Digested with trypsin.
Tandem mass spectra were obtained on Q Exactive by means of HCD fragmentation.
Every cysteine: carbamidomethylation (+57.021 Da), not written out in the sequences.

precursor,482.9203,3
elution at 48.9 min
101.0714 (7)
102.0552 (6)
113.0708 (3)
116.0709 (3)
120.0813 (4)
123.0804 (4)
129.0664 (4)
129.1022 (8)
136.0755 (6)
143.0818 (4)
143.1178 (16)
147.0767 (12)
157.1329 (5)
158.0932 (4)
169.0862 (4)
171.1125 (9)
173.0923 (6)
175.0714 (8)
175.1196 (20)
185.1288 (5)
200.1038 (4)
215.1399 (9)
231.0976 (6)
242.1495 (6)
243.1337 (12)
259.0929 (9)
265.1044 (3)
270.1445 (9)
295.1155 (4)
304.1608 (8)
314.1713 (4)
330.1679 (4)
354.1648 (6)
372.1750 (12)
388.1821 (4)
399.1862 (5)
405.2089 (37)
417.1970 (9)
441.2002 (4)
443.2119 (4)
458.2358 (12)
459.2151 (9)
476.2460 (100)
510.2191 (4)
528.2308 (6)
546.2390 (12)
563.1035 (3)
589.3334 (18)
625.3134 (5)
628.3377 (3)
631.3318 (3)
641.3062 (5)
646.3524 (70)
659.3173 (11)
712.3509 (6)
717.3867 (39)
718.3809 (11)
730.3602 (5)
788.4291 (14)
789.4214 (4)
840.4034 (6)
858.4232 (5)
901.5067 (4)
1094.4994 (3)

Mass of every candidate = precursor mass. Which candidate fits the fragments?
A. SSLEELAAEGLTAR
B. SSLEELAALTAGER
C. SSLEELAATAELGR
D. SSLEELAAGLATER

D
Matching b and y ions: 10 for A, 11 for B, 10 for C and 15 for D.

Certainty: secure
Assignments: 175.1196 [y1+ +R]; 304.1608 [y2+ +E]; 405.2089 [y3+ +T]; 476.2460 [y4+ +A]; 589.3334 [y5+ +L]; 646.3524 [y6+ +G]; 717.3867 [y7+ +A]; 788.4291 [y8+ +A]; 901.5067 [y9+ +L]; 175.0714 [b2+ +SS]; 417.1970 [b4+ +LE]; 546.2390 [b5+ +E]; 659.3173 [b6+ +L]; 730.3602 [b7+ +A]; 858.4232 [b9+ +AG]; 158.0932 [y1-NH3+]; 388.1821 [y3-NH3+]; 458.2358 [y4-H2O+]; 459.2151 [y4-NH3+]; 628.3377 [y6-H2O+]; 270.1445 [b3-H2O+]; 399.1862 [b4-H2O+]; 528.2308 [b5-H2O+]; 641.3062 [b6-H2O+]; 712.3509 [b7-H2O+]; 840.4034 [b9-H2O+]; 147.0767 [a2+]; 631.3318 [a6+]; 101.0714 [int. AG-CO]; 129.0664 [int. AG]; 143.0818 [int. AA]; 143.1178 [int. GL-CO]; 157.1329 [int. LA-CO]; 171.1125 [int. GL]; 173.0923 [int. AT]; 185.1288 [int. LA]; 200.1038 [int. AAG]; 215.1399 [int. LE-CO]; 231.0976 [int. TE]; 242.1495 [int. AGL]; 243.1337 [int. LE]; 259.0929 [int. EE]; 314.1713 [int. ELA]; 330.1679 [int. SLE]; 354.1648 [int. LEE-H2O]; 372.1750 [int. LEE]; 443.2119 [int. EELA]; 102.0552 [E immonium]